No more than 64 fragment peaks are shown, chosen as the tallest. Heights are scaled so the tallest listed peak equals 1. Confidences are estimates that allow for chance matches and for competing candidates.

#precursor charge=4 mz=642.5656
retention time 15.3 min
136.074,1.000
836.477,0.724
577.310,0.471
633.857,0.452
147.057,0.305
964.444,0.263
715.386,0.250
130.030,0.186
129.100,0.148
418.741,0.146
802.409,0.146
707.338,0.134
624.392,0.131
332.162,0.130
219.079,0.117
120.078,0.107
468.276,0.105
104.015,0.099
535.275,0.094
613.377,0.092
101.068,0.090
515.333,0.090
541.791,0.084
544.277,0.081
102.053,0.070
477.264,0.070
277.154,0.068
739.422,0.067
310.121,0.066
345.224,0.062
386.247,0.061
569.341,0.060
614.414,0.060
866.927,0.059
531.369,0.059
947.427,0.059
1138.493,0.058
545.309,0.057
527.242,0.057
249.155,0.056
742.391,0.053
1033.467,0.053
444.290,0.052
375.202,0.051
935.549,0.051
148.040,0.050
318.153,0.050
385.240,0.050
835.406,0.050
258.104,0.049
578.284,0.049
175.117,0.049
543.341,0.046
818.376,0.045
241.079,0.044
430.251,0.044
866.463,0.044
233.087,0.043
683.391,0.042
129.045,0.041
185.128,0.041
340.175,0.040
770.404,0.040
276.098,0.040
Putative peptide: KSVDNYQE(+14.02)C(+57.02)YLAM(+15.99)VPSHAVVAR
Estimated probability: 80%
Assignments:
136.074	Y immonium
175.117	y1
185.128	internal LA
219.079	internal AM(+15.99)
277.154	internal YL
332.162	internal LAM(+15.99)
345.224	y3
418.741	y8++
444.290	y4
468.276	y9++
477.264	y13+++
515.333	y5
527.242	b5-NH3
541.791	y10++
544.277	b5
545.309	y11-CH4SO++
577.310	y11++
578.284	y15+++
633.857	y12++
683.391	y13-CH4SO++
707.338	b6
715.386	y13++
739.422	y7
818.376	b7-NH3
835.406	b7
836.477	y8
866.927	y15++
935.549	y9
1138.493	b9

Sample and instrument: Enzymatic digestion was performed using trypsin. Acquired with HCD fragmentation.